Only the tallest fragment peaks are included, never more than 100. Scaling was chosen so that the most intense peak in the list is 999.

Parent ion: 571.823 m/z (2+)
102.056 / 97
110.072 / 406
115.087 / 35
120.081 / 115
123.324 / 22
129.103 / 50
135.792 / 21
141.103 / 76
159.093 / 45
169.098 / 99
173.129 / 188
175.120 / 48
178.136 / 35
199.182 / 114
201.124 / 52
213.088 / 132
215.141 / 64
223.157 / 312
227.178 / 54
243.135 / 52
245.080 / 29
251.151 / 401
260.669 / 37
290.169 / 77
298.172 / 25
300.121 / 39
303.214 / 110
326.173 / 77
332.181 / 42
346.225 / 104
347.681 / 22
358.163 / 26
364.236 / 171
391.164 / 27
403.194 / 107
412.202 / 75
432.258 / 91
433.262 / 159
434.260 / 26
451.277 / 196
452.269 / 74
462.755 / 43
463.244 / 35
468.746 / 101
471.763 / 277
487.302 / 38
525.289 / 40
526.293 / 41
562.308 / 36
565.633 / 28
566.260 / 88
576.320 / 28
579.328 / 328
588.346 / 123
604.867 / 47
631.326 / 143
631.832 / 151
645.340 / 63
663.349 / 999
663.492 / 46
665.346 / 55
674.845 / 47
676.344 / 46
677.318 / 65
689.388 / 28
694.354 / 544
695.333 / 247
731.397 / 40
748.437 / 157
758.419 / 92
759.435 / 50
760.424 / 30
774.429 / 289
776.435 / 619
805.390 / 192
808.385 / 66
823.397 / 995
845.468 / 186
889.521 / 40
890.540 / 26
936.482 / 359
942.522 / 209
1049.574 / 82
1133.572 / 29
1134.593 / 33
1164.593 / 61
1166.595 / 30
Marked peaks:
y6	774.429
y8²⁺	471.763
y8	942.522
a2	173.129
y7	845.468
y5	588.346
b2	201.124
y1	175.120
immonium W	159.093
y8-H2O²⁺	462.755
y4	487.302
y8-NH3²⁺	463.244
b3	298.172
Proposed peptide: SLPAWTQLAR
ID confidence: 85%
Could also be: another sequence or form (15%)
Modified residues: none
Theoretical neutral mass: 1141.6244 Da
Bonds covered: 6 of 9
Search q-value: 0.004
Peptide ends: one end was not made by the enzyme
Residues the ladder does not order: S1-L2, Q7-A9

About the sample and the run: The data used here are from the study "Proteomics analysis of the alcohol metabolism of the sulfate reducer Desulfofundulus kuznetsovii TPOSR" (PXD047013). Organism of origin: Desulfofundulus sp. TPOSR. Recorded for this sample: strain: TPOSR (DSM 110707); genome: GCF_011393055.1; material: cells; treatment: lactate (20 mM) as electron donor; time: mid-exponential phase. The proteins underwent trypsin digestion. Instrument and fragmentation method: Orbitrap Exploris 480, HCD.